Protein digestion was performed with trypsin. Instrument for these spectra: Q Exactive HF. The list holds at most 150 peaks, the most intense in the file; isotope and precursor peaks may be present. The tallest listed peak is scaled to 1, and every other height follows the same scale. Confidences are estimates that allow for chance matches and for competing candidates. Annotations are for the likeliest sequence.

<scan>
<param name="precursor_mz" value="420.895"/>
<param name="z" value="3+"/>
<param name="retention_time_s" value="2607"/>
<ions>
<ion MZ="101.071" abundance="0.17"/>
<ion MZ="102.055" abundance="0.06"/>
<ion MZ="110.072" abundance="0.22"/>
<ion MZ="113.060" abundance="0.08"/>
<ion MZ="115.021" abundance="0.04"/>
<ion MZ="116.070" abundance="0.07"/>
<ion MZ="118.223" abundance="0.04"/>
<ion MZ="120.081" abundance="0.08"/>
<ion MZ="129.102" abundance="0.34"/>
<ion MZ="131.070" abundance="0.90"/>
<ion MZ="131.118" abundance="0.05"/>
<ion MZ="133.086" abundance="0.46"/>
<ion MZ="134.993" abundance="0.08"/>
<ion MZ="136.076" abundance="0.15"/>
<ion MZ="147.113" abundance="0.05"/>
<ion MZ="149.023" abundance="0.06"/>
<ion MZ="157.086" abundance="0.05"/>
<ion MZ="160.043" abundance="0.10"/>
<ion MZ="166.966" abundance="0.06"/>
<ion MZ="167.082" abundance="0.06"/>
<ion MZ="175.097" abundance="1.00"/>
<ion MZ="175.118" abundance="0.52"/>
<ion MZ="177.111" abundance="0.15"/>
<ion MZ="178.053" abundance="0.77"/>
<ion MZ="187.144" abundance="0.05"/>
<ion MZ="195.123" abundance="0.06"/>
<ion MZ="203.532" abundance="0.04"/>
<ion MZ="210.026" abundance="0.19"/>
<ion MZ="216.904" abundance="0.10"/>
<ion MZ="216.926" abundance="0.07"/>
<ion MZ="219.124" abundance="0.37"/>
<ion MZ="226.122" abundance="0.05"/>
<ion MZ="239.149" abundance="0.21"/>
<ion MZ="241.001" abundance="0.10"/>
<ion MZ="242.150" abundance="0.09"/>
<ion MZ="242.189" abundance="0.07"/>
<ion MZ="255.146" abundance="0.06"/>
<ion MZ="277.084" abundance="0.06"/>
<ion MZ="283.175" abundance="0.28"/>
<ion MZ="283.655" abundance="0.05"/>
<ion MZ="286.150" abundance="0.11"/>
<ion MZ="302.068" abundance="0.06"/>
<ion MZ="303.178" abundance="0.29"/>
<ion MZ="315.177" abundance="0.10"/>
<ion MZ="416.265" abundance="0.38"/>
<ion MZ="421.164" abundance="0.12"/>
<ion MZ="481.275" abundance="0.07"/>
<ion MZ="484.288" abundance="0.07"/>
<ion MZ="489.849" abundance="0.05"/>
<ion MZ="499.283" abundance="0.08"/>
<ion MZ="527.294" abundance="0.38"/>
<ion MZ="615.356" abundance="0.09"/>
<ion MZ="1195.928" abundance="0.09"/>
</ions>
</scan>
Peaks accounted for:
175.118,y1 +R
303.178,y2 +Q
416.265,y3 +I
615.356,y5 +AQ
242.189,b2 +KL
499.283,b4 +QE
286.150,y2-NH3
527.294,y4-NH3
177.111,b3-NH3^2+
481.275,b4-H2O
101.071,Imm-Q
102.055,Imm-E
Proposed peptide: KLQEM[+15.9949]AQIQR
Certainty: confident
Runners-up: none found
Formula: C52H93N17O17S; Monoisotopic mass: 1259.6656 Da; Share of listed intensity explained: 25%; Observed mass: 1259.663 Da; Stretches of unproven order: K1-L2, Q3-E4, A6-Q7